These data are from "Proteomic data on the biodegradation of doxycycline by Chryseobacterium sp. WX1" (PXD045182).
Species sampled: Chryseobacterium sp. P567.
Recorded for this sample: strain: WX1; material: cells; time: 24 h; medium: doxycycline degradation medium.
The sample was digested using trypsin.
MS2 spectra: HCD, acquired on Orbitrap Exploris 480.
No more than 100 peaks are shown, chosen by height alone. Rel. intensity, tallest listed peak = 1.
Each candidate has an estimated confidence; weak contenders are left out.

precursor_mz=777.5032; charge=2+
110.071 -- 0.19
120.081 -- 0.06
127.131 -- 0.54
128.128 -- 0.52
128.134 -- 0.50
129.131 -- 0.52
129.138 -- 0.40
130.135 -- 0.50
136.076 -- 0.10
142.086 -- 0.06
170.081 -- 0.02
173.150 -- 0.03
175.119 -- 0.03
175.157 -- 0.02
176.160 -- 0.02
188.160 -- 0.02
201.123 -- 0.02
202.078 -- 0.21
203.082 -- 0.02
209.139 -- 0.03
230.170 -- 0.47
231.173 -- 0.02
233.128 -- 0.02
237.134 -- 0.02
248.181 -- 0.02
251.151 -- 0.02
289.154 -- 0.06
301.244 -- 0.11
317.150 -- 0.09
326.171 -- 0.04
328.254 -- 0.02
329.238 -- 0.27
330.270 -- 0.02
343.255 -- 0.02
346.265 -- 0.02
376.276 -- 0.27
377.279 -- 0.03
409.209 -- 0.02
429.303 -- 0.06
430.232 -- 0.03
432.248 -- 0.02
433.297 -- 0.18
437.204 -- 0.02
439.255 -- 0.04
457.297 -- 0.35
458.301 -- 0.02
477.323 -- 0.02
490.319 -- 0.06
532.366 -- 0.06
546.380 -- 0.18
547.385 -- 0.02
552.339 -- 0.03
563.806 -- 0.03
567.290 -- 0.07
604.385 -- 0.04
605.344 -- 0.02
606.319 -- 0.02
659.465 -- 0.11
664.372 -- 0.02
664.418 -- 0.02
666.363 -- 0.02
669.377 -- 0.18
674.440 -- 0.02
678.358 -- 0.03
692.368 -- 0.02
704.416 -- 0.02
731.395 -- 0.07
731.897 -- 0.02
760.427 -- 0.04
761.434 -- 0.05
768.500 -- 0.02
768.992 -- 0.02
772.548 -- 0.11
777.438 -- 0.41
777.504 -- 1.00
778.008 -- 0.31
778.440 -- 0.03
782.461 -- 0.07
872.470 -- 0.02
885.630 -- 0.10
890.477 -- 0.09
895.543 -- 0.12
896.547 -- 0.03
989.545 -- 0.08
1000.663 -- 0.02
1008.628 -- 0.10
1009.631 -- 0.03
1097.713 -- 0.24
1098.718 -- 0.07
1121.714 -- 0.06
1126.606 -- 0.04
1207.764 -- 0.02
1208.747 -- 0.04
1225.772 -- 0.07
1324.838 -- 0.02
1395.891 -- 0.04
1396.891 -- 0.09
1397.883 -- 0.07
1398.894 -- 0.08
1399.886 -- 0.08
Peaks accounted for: [(376.276, "y1 +K[+229.1629]"), (433.297, "y2 +G"), (546.380, "y3 +L"), (659.465, "y4 +I"), (772.548, "y5 +L"), (885.630, "y6 +I"), (1000.663, "y7 +D"), (1097.713, "y8 +P"), (1225.772, "y9 +Q"), (329.238, "b1 +[+229.1629]-V"), (457.297, "b2 +Q"), (669.377, "b4 +PD"), (782.461, "b5 +I"), (895.543, "b6 +L"), (1008.628, "b7 +I"), (1121.714, "b8 +L"), (1207.764, "y9-H2O"), (1208.747, "y9-NH3"), (604.385, "y9-H2O²⁺"), (301.244, "a1"), (429.303, "a2"), (768.500, "precursor-H2O²⁺"), (777.504, "precursor²⁺"), (326.171, "internal-PDI"), (439.255, "internal-PDIL"), (552.339, "internal-PDILI"), (230.170, "cleaved tag"), (127.131, "reporter ion"), (128.128, "reporter ion"), (128.134, "reporter ion"), (129.131, "reporter ion"), (129.138, "reporter ion"), (130.135, "reporter ion"), (231.173, "cleaved tag iso1"), (377.279, "y1 iso1"), (458.301, "b2 iso1"), (547.385, "y3 iso1"), (778.008, "precursor²⁺ iso1"), (896.547, "b6 iso1"), (1009.631, "b7 iso1"), (1098.718, "y8 iso1")]
Assignment: [+229.1629]-VQPDILILGK[+229.1629]
ID confidence: 99%
Formula: C67[13C]8H130N14[15N]2O18 | Precursor error: -2.5 ppm | Intensity explained: 73% | Precursor neutral mass: 1552.992 Da | Cleavage: one end was not made by the enzyme